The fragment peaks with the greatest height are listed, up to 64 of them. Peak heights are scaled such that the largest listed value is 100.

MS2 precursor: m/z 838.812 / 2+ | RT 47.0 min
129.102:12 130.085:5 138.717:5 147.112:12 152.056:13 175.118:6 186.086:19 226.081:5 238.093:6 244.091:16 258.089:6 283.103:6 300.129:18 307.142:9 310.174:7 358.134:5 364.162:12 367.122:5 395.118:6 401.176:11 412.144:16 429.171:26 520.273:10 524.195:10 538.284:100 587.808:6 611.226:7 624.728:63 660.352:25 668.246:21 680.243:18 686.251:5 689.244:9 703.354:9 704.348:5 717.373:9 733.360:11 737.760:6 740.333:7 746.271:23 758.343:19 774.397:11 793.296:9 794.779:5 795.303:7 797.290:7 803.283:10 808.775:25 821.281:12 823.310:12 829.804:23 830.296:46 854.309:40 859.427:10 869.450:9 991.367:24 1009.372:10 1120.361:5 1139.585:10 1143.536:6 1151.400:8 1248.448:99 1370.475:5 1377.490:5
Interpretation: ANNEPC[+57.0215]HGEGSC[+57.0215]GC[+57.0215]K
Posterior probability: 99%
Other candidates: none close
Elemental formula: C62H97N23O26S3 | Calculated monoisotopic mass: 1675.6137 Da | Cleavages seen: 13 of 14 | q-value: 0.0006 | Specificity: one end was not made by the enzyme
Peak identities: {"129.102": "y1-18", "130.085": "y1-17", "147.112": "y1", "186.086": "b2", "226.081": "int(NE-18)", "244.091": "int(NE)", "258.089": "int(PC[+57.0215])", "283.103": "b3-17", "300.129": "b3", "307.142": "y2", "358.134": "int(NNE)", "364.162": "y3", "401.176": "a4", "412.144": "b4-17", "429.171": "b4", "524.195": "y4", "611.226": "y5", "624.728": "y11^2", "668.246": "y6", "680.243": "y12-18^2", "686.251": "b6", "689.244": "y12^2", "737.760": "y13-17^2", "746.271": "y13^2", "794.779": "y14-17^2", "797.290": "y7", "823.310": "b7", "829.804": "prec-18^2", "830.296": "prec-17^2", "854.309": "y8", "991.367": "y9", "1009.372": "b9", "1151.400": "y10", "1248.448": "y11", "1370.475": "b13", "1377.490": "y12"}

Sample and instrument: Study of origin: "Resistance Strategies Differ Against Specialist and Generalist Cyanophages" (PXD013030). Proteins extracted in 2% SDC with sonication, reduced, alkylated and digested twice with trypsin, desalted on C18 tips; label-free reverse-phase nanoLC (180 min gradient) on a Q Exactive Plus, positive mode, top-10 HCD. Sample details: organism: Synechococcus; treatment: cyanophage infection. The proteins underwent trypsin digestion. Frag. method: HCD.